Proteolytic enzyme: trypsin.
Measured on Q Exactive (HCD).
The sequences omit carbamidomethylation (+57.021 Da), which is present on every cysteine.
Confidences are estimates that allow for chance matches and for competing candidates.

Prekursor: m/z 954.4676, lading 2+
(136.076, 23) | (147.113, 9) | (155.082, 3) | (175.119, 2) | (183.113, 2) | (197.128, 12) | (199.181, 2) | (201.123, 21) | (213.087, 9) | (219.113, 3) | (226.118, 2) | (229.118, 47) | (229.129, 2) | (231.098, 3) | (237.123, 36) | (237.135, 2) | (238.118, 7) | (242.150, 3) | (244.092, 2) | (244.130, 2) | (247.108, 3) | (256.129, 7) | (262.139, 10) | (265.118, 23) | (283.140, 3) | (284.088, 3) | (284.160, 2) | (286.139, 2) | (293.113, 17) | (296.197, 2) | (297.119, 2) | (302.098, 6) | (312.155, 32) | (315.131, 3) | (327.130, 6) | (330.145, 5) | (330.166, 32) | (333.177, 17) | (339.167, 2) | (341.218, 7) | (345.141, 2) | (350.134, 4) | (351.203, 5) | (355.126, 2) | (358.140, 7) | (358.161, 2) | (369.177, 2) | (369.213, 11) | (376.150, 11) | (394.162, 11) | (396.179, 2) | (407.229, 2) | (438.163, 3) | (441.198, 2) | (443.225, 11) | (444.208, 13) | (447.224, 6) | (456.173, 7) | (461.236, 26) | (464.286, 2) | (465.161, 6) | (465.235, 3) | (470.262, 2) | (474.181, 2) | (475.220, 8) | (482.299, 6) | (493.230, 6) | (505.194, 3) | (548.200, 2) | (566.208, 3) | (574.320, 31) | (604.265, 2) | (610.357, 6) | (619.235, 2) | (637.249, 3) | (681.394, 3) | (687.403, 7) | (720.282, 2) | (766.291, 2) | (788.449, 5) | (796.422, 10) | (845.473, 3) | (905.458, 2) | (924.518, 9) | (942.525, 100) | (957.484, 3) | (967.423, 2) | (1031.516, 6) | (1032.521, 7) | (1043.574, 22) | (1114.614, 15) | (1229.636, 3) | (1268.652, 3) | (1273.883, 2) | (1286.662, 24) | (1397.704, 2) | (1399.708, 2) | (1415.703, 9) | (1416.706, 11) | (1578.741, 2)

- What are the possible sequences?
  VETYEGDATPGTIIQADK
Probability: 99%

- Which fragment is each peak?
  942.525: y9
229.118: b2
237.123: int(TY-CO)
312.155: b3-H2O
330.166: b3
574.320: y5
461.236: y4
1286.662: y13
136.076: immonium Y
265.118: int(TY)
1043.574: y10
201.123: a2
333.177: y3
293.113: int(YE)
1114.614: y11
444.208: y4-NH3
394.162: int(ETY)
443.225: y4-H2O
369.213: int(PGTI)
376.150: int(ETY-H2O)
1416.706: y14 iso1
262.139: y2
147.113: y1
213.087: int(ET-H2O)
1415.703: y14
924.518: y9-H2O
475.220: b4-H2O
687.403: y6
238.118: int(TPG-H2O)
256.129: int(TPG)
482.299: int(PGTII)
302.098: int(EGD)
465.161: int(YEGD)
610.357: int(PGTIIQ)
493.230: b4
788.449: y7
350.134: int(YEG)
284.088: int(EGD-H2O)
247.108: int(TY-H2O)
231.098: int(ET)
242.150: int(IQ)
1229.636: y12
465.235: a4
845.473: y8
315.131: int(QAD)
1268.652: y13-H2O
155.082: int(PG)
345.141: int(GDAT)
604.265: b5-H2O
244.092: int(GDA)
244.130: y2-H2O

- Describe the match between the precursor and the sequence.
  We calculate m/z 954.4653, so the error is +2.4 ppm.

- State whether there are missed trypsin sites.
  Missed sites: 0.